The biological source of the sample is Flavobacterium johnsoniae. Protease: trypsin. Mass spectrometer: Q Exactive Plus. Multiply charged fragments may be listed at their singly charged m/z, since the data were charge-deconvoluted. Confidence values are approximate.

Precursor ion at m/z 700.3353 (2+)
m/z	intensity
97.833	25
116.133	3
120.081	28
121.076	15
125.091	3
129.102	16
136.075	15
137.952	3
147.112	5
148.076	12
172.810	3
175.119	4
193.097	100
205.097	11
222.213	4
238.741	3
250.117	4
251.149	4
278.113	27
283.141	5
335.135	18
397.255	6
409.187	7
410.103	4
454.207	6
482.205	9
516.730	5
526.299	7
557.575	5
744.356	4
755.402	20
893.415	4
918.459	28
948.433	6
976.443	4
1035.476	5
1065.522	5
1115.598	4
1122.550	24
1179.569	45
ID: (cam)-YGGFYTQEHIK (probable)
PTMs: carbamidomethylation on the N-terminus | Formula: C65H90N16O19 | Error: -0.5 ppm | Intensity explained: 75% | Cleavages seen: 8 of 10 | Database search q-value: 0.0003 | Observed mass: 1398.656 Da | Residues the ladder does not order: T6-Q7, H9-I10
Fragment matches: a1 = 193.097; y10 = 1179.569; y7 = 918.459; imm. F = 120.081; b2 = 278.113; y9 = 1122.550; y6 = 755.402; b3 = 335.135; y1-H2O = 129.102; imm. Y = 136.075; int GF = 205.097; b4 = 482.205; y4 = 526.299; a4 = 454.207; y3 = 397.255; y8 = 1065.522; y1 = 147.112; a2 = 250.117; int HI = 251.149